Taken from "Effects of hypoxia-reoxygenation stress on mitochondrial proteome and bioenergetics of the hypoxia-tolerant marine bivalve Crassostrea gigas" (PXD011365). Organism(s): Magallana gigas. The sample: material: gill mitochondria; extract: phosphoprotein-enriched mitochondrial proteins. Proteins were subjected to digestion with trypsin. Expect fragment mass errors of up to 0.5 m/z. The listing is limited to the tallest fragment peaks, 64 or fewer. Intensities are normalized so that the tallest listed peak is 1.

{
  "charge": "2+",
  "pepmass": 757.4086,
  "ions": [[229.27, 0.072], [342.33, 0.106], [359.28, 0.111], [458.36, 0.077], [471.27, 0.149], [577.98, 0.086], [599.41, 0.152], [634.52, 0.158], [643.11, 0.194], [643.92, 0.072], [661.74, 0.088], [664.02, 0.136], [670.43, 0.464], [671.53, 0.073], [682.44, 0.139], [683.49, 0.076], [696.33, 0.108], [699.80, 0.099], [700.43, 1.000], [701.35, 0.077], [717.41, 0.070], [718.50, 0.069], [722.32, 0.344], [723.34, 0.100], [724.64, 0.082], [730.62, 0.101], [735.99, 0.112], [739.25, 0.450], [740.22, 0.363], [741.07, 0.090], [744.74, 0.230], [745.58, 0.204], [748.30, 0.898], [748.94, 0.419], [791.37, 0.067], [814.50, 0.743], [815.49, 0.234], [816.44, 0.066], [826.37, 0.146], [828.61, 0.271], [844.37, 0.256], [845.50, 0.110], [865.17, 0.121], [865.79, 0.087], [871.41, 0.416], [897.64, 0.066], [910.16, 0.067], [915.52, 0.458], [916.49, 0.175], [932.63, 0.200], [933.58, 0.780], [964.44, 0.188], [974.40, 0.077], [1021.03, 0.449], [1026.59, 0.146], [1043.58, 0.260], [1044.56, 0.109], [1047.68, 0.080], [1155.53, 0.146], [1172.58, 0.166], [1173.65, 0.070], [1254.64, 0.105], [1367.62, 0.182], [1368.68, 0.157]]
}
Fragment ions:
359.28  y3 +VIK
458.36  y4 +V
670.43  y6 +PD
814.50  y8 +GS
915.52  y9 +T
1043.58  y10 +Q
1172.58  y11 +E
229.27  b2 +DL
471.27  b4 +LE
599.41  b5 +Q
700.43  b6 +T
844.37  b8 +GS
1155.53  b11 +PDV
1254.64  b12 +V
1367.62  b13 +I
897.64  y9-H2O
1026.59  y10-NH3
577.98  y11-H2O^2+
634.52  y12-H2O^2+
682.44  b6-H2O
826.37  b8-H2O
342.33  b3 or y3-NH3
748.30  p-H2O^2+
671.53  y6 13C
683.49  b6-H2O 13C
701.35  b6 13C
815.49  y8 13C
845.50  b8 13C
916.49  y9 13C
1044.56  y10 13C
1173.65  y11 13C
1368.68  b13 13C
Suggested sequence: DLLEQTGSPDVVIK
Certainty: 99%
Chemical formula: C66H112N16O24 | Calculated mass: 1512.8035 Da | Precursor mass error: -0.6 ppm | Bonds covered: 10 of 13 | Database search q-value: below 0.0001 | Stretches of unproven order: D1-L2, G7-S8, P9-D10